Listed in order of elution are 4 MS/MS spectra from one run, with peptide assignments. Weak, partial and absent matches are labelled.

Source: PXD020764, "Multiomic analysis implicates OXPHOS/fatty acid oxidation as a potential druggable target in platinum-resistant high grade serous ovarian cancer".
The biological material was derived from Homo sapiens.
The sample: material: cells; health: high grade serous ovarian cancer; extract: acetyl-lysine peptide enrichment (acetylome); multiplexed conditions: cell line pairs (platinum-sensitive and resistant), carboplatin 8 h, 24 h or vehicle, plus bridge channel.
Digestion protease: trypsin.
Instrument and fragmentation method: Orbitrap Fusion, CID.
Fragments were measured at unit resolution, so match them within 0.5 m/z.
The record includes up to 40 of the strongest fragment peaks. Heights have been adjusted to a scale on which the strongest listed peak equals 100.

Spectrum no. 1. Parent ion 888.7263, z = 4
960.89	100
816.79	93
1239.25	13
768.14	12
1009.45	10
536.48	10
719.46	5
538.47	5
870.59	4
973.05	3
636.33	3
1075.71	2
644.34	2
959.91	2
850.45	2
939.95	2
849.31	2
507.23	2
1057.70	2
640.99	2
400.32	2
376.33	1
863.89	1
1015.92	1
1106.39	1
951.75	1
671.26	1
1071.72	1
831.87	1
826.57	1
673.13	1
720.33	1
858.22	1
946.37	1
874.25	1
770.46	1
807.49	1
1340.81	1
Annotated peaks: 536.48 = b6^2, 538.47 = y7^2, 636.33 = y3, 719.46 = y11^2, 768.14 = y12^2, 816.79 = y13^2, 850.45 = y5, 960.89 = b15^2, 1009.45 = y16^2 or b16^2, 1075.71 = y7
Possible identities:
* (+229.16)-GADK(+42.01)AK(+229.16)PPPGGGEQEPPPPPAPQDVEMK(+229.16) as its M+1 isotope, fairly confident
* (+229.16)-GADK(+42.01)AK(+229.16)PPPGGGEQ(+0.98)EPPPPPAPQDVEMK(+229.16), doubtful
Either deamidation, or the instrument picked a heavier isotope.
Modifications: a TMT 6/10/11-plex tag on the N-terminus, acetylation on K4, a TMT 6/10/11-plex tag on K6 and a TMT 6/10/11-plex tag on K28; Calculated mass: 3549.8746 Da; Cleavages seen: 7 of 27; Species: Homo sapiens

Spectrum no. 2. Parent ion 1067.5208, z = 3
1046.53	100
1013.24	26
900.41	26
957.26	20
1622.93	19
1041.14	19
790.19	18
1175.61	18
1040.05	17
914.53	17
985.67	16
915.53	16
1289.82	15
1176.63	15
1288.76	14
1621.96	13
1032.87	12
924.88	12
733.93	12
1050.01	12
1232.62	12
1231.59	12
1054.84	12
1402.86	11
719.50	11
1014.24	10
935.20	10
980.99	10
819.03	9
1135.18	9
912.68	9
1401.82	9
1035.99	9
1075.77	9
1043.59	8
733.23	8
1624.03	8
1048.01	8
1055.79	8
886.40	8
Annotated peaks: 733.93 = b9^2, 819.03 = b11^2, 900.41 = b12^2, 914.53 = y9, 957.26 = b13^2, 1175.61 = y11, 1176.63 = y11 13C, 1232.62 = b7, 1288.76 = y12, 1401.82 = y13, 1621.96 = y15
Possible identities:
* (+229.16)-DYEFM(+15.99)WN(+0.98)PHLGYILTC(+57.02)PSNLGTGLR, tentative
* (+229.16)-DYEFM(+15.99)WNPHLGYILTC(+57.02)PSN(+0.98)LGTGLR, doubtful
The doubt is over which residue is modified.

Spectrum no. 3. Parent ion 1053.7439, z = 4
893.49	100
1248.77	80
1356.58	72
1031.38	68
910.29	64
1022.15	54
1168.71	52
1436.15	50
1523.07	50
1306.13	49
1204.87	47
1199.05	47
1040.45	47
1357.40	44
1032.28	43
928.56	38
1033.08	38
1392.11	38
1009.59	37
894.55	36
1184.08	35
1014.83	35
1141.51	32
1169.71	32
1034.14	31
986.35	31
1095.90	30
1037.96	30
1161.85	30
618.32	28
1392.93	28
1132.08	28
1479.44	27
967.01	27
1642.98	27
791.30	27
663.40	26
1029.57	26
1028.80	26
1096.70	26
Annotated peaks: 618.32 = b3, 663.40 = y4, 791.30 = y5, 893.49 = b6, 894.55 = b6 13C, 928.56 = y6, 967.01 = y14^2, 1040.45 = b7, 1095.90 = y16^2, 1141.51 = b28^3, 1161.85 = y17^2, 1168.71 = b8, 1169.71 = b8 13C, 1184.08 = b29^3, 1199.05 = y30^3, 1204.87 = y18^2, 1248.77 = y19^2, 1306.13 = y20^2, 1356.58 = y21^2, 1392.11 = y22^2, 1436.15 = y23^2, 1479.44 = y24^2, 1523.07 = y25^2, 1642.98 = b27^2
Possible identities:
* (+229.16)-SWDFGAFQSSSATDSSMEEIFQ(+0.98)HLMAYHQEASK(+229.16), leaning

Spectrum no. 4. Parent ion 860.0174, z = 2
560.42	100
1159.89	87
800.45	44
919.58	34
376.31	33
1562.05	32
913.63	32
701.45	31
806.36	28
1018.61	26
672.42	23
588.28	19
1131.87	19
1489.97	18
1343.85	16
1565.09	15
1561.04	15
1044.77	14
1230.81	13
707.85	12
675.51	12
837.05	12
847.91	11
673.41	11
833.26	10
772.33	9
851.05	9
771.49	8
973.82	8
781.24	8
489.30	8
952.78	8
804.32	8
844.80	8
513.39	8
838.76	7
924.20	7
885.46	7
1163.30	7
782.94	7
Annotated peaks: 376.31 = y1, 489.30 = y2, 560.42 = y3, 588.28 = b4, 675.51 = y4, 701.45 = b5, 800.45 = b6, 806.36 = y5, 851.05 = precursor-18^2, 885.46 = a7, 913.63 = b7, 919.58 = y6, 1018.61 = y7, 1044.77 = b8, 1131.87 = y8, 1159.89 = b9, 1230.81 = b10, 1343.85 = b11
Possible identities:
* (+229.16)-PGGFLVIMDALK(+229.16), confident
Modifications: a TMT 6/10/11-plex tag on the N-terminus and a TMT 6/10/11-plex tag on K12; Calculated mass: 1718.0206 Da; Cleavages seen: 8 of 11; Species: Homo sapiens